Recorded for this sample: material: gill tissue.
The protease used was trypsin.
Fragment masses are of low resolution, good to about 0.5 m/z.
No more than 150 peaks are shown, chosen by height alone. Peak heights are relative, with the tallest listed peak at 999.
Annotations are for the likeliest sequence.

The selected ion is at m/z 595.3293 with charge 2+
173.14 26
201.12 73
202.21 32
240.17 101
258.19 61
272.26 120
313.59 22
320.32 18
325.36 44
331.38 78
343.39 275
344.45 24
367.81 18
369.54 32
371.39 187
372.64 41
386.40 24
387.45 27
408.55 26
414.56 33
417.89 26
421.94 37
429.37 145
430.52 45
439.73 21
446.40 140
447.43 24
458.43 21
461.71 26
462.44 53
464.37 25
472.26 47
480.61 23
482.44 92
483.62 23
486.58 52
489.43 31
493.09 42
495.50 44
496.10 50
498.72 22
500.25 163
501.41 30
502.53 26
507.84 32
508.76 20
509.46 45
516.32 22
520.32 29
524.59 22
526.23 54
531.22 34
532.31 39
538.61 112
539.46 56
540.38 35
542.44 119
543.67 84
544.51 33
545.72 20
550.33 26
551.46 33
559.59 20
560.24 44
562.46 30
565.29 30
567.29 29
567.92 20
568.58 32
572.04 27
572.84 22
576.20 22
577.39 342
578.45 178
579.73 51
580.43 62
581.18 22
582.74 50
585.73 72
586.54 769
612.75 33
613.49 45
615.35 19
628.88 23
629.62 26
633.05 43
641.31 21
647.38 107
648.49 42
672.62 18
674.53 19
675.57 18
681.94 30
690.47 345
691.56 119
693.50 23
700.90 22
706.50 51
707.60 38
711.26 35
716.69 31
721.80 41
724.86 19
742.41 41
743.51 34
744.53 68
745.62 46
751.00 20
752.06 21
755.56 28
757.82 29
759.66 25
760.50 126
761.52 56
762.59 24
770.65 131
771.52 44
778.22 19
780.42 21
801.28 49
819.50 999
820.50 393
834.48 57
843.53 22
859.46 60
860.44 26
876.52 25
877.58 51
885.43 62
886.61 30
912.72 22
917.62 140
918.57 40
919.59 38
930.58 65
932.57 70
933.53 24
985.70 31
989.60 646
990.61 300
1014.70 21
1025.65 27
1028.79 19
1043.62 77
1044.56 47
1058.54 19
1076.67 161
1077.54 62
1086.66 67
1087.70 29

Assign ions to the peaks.
331.38: y3 +ALK | 446.40: y4 +D | 577.39: y5 +M | 690.47: y6 +L | 819.50: y7 +E | 932.57: y8 +I | 989.60: y9 +G | 1076.67: y10 +S | 201.12: b2 +LS | 258.19: b3 +G | 371.39: b4 +I | 500.25: b5 +E | 613.49: b6 +L | 744.53: b7 +M | 859.46: b8 +D | 930.58: b9 +A | 1043.62: b10 +L | 429.37: y4-NH3 | 240.17: b3-H2O | 482.44: b5-H2O | 1025.65: b10-H2O | 343.39: a4 | 586.54: precursor-H2O++ | 430.52: y4-NH3 M+1 | 447.43: y4 M+1 | 483.62: b5-H2O M+1 | 501.41: b5 M+1 | 691.56: y6 M+1 | 820.50: y7 M+1 | 860.44: b8 M+1 | 933.53: y8 M+1 | 990.61: y9 M+1 | 1044.56: b10 M+1 | 1077.54: y10 M+1

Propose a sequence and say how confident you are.
LSGIELMDALK
Confidence: very strong

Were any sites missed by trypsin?
None were missed.

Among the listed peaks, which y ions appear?
y3, y4, y5, y6, y7, y8, y9 and y10.

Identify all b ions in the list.
b2, b3, b4, b5, b6, b7, b8, b9 and b10.